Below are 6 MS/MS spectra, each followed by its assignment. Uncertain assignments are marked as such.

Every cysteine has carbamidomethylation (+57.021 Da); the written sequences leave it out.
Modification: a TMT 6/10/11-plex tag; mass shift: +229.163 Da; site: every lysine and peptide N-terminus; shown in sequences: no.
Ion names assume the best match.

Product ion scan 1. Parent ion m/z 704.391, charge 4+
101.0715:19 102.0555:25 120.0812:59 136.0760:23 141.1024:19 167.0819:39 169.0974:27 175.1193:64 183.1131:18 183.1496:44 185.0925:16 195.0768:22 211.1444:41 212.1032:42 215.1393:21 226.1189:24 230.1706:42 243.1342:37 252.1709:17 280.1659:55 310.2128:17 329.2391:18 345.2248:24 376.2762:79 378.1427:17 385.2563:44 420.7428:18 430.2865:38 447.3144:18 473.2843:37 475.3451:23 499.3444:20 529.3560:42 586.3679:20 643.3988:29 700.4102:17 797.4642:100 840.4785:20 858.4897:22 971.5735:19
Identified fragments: -
Assignment: no reliable match
Observed mass: 2813.535 Da

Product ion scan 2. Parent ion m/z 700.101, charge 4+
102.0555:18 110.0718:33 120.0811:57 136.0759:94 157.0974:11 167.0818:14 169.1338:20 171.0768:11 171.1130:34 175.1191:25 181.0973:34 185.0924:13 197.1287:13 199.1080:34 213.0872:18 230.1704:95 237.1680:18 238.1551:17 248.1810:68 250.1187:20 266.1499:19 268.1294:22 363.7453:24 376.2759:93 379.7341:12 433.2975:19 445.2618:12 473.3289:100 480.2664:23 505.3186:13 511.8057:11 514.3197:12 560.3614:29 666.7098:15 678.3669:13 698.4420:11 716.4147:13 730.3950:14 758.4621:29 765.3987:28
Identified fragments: -
Assignment: unassigned
Observed mass: 2796.375 Da

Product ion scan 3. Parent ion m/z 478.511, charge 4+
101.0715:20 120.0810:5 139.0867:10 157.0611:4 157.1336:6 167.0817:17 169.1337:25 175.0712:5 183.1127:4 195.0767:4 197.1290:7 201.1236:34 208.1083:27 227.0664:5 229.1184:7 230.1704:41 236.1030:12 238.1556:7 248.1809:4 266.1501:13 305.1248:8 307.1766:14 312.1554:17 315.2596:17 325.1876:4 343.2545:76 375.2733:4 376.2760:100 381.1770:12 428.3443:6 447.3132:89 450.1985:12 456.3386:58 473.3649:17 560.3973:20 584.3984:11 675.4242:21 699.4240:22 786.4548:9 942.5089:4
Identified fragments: 376.2760 [y(1)] | 447.3132 [y(2)] | 343.2545 [b(1)] | 456.3386 [b(2)] | 230.1704 [intact tag] | 201.1236 [int DL-CO] | 169.1337 [int PV-CO] | 699.4240 [b(4)] | 675.4242 [y(4)] | 101.0715 [immonium Q] | 560.3973 [y(3)] | 315.2596 [a(1)] | 312.1554 [int PVD] | 584.3984 [b(3)] | 786.4548 [b(5)] | 229.1184 [int DL] | 197.1290 [int PV] | 428.3443 [a(2)] | 175.0712 [int SS] | 942.5089 [b(7)-H3PO4] | 157.0611 [int SS-H2O]
Assignment: LLQDSSS(ph)PVDLAK [fair, 75%] / LLQDSS(ph)SPVDLAK [speculative, 20%]
The fragments leave the site open.
Observed mass: 1910.015 Da

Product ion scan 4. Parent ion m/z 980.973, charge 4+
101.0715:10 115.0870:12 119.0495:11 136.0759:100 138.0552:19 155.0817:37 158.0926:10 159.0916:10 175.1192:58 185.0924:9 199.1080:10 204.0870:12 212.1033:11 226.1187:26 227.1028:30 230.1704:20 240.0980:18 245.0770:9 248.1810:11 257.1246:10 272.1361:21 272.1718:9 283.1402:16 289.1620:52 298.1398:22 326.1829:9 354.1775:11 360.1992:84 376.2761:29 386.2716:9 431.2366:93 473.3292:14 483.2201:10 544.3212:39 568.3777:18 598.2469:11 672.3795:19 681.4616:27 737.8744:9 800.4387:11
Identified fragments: -
Assignment: unknown
Observed mass: 3919.863 Da

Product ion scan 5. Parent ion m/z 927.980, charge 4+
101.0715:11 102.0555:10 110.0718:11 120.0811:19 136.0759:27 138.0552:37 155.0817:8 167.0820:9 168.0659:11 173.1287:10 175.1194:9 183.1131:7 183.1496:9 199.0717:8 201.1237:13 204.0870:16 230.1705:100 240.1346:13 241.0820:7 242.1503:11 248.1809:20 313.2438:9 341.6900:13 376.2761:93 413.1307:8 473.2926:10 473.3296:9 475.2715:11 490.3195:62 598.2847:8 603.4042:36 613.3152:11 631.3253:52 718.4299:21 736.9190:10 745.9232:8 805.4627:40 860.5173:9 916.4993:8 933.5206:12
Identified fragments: -
Assignment: unknown
Observed mass: 3707.891 Da

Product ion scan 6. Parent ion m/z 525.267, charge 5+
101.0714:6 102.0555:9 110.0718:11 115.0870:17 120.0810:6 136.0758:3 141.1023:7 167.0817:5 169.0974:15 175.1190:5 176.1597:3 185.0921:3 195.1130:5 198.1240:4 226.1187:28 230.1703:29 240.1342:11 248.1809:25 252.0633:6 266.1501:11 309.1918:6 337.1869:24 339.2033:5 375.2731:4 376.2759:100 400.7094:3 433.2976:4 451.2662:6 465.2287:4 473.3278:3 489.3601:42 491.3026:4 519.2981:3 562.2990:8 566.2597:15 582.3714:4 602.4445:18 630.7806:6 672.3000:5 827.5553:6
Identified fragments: 376.2759 [y(1)] | 489.3601 [y(2)] | 230.1703 [intact tag] | 226.1187 [int PQ] | 337.1869 [int PPAA] | 602.4445 [y(3)] | 566.2597 [b(8)-H3PO4²⁺] | 169.0974 [int PA] | 266.1501 [int PPA] | 240.1342 [int PAA] | 102.0555 [immonium E] | 562.2990 [int PPAAPQ] | 141.1023 [int PA-CO] | 827.5553 [y(5)] | 630.7806 [b(9)-H3PO4²⁺] | 101.0714 [immonium Q] | 339.2033 [int PQL] | 195.1130 [int PP] | 582.3714 [y(9)²⁺] | 465.2287 [b(6)-H3PO4²⁺] | 198.1240 [int PQ-CO] | 400.7094 [b(5)-H3PO4²⁺]
Assignment: RESES(ph)ESDETPPAAPQLIK [fair, 70%] / RES(ph)ESESDETPPAAPQLIK [speculative, 25%]
The fragments leave the site open.
Observed mass: 2621.299 Da

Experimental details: Sample origin: Homo sapiens. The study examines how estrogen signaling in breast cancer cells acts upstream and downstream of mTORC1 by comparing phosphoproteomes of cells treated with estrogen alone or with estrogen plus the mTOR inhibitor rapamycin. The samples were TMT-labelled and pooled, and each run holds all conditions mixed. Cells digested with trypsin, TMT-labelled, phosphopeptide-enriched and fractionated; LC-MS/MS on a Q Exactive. Spectra were acquired on Q Exactive.